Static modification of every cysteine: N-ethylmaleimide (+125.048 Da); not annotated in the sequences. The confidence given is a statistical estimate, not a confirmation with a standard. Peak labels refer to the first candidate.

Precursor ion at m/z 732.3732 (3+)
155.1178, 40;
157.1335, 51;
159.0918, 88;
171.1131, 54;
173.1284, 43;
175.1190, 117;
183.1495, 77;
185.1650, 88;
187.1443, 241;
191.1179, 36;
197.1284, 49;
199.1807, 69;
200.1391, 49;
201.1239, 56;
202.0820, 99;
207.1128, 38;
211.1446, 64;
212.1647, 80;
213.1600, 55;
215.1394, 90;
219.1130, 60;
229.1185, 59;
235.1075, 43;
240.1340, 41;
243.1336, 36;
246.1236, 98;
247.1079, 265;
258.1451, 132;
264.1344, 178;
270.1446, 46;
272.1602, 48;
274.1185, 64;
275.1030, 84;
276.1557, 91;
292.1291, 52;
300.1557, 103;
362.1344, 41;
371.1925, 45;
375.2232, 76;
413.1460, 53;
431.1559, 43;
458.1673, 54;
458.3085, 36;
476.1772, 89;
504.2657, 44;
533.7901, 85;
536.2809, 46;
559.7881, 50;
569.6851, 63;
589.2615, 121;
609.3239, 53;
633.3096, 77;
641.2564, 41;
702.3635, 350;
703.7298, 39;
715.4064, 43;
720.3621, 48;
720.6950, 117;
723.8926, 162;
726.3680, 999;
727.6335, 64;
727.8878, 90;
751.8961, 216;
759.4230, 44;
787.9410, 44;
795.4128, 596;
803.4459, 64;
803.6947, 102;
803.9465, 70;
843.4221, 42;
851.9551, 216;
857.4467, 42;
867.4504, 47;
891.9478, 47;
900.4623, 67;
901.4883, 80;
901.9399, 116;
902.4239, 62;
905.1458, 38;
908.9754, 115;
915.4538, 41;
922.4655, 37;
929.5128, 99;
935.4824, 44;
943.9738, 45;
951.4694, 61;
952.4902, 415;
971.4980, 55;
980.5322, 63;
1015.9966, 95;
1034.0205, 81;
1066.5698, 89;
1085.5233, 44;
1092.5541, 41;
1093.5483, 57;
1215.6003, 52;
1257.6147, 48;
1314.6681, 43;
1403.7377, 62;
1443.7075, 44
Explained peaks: imm(W) 159.0918; int(LS-CO) 173.1284; int(LS) 201.1239; int(SN) 202.0820; int(LD) 229.1185; y(2)-H2O+ 258.1451; a(2)+ 264.1344; b(2)-H2O+ 274.1185; b(2)-NH3+ 275.1030; y(2)+ 276.1557; b(2)+ 292.1291; b(3)-NH3+ 362.1344; y(3)+ 375.2232; b(4)-NH3+ 476.1772; y(4)+ 504.2657; y(9)++ 559.7881; b(5)-NH3+ 589.2615; y(10)++ 609.3239; y(5)+ 633.3096; y(11)++ 702.3635; precursor-H2O+++ 726.3680; y(12)++ 751.8961; y(13)++ 795.4128; y(14)++ 851.9551; y(15)-NH3++ 900.4623; b(15)-H2O++ 901.9399; b(15)-NH3++ 902.4239; y(15)++ 908.9754; y(16)-NH3++ 943.9738; b(16)-H2O++ 951.4694; y(16)++ 952.4902; b(17)-H2O++ 1015.9966; y(17)++ 1034.0205
Candidate peptides:
1) QYSNLSVWVTRLDEEVEK (99%)
PTMs: none
Formula: C97H151N25O33
Calculated monoisotopic mass: 2194.0906 Da
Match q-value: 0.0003
Source protein: Dynein heavy chain, cytoplasmic (Dhc64C, P37276)
Position in protein: 886-903
Organism: Drosophila melanogaster
Measured neutral mass: 2194.098 Da
Order taken from the database: T10-D13, E17-K18

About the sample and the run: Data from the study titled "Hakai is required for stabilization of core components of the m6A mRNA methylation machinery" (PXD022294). The sample was taken from Drosophila melanogaster. Sample conditions: strain: S2R+; material: cells; genotype: control knockdown (lacZ dsRNA). The protease used was trypsin. MS instrument: Q Exactive Plus | fragmentation: HCD.